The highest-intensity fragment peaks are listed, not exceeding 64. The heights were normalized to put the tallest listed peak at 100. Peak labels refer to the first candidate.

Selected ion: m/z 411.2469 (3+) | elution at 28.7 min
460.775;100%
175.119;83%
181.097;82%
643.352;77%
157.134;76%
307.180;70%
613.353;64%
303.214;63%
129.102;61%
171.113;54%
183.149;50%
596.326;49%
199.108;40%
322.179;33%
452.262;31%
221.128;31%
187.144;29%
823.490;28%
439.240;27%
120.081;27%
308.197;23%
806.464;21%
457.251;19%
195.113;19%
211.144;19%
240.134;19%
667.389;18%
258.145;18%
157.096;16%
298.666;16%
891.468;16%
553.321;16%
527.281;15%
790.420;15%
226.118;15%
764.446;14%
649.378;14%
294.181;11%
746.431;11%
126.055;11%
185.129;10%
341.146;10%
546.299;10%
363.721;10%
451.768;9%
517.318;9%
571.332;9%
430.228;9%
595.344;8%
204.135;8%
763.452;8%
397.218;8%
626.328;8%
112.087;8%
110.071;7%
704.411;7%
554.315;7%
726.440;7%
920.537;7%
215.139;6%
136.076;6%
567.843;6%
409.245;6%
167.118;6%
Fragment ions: R-NH3 immonium 112.087, int PP-CO 167.118, a2 171.113, y1 175.119, b2-H2O 181.097, int LP-CO 183.149, int TL-CO 187.144, int PP 195.113, b2 199.108, int LP 211.144, int TL 215.139, int PQ 226.118, b3-H2O 294.181, y5-NH3++ 298.666, y5++ 307.180, int LPP 308.197, y6++ 363.721, b4 409.245, int PQGR 439.240, y8-NH3++ 452.262, y8++ 460.775, y9++ 517.318, y10++ 567.843, y5-NH3 596.326, y5 613.353, int PIPQGR 649.378, y6 726.440, y7-NH3 806.464, y7 823.490, y8 920.537
First choice: PTLPPIPQGRR
Estimated confidence: confident
Formula: C55H94N18O14 | Precursor mass error: -0.7 ppm | Bond coverage: 7 of 10 | Neutral mass: 1230.719 Da
Probable co-eluting peptide: AIGVTFPQDKR/3 at m/z 411.23, with b2 185.129, y2 303.214, y4 546.299, y5 643.352, y6 790.420, y7 891.468

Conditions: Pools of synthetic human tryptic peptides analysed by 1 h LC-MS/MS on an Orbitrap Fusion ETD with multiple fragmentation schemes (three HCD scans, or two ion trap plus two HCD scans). Sample conditions: run type: standard. Which fragmentation method? HCD. Origin: chemical peptide synthesis.